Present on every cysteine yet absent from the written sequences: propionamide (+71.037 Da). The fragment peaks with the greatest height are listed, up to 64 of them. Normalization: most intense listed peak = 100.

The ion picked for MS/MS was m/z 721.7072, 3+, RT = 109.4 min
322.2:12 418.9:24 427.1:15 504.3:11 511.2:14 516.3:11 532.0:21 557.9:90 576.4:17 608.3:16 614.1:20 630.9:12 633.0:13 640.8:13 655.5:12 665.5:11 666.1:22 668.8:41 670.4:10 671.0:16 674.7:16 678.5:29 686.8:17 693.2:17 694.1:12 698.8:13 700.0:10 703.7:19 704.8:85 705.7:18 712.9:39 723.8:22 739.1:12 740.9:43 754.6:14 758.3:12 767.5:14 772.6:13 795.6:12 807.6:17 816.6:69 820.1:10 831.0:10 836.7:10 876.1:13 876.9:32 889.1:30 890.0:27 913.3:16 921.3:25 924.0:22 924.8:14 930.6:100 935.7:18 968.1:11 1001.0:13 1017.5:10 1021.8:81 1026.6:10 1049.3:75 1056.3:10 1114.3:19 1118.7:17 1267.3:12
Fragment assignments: {"889.1": "y9", "1017.5": "y10 +Q", "1114.3": "y11 +P", "557.9": "y11(2+)", "614.1": "y12(2+) +L", "678.5": "y13(2+) +K", "816.6": "y15(2+) +FE", "930.6": "y17(2+) +DI", "418.9": "b3 +CED", "532.0": "b4 +I", "1049.3": "b8", "666.1": "b11(2+) +PQG", "831.0": "b14(2+) +IDT"}
Peptide matches:
* CEDIFEKLPQGIDTVVGTK - 0.99
PTMs: only the fixed ones
Chemical formula: C95H155N23O32S
Monoisotopic mass: 2162.0929 Da
Matched intensity: 35%
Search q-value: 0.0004
Neutral mass: 2162.100 Da
Residues the ladder does not order: C1-E2, F5-E6, I12-T14, V15-K19

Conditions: The sample derives from Eubacterium maltosivorans. Experimental condition: material: cells; time: late exponential phase. Proteins were subjected to digestion with trypsin. MS instrument: LTQ Orbitrap | fragmentation: CID. Fragment m/z values are accurate only to about 0.5.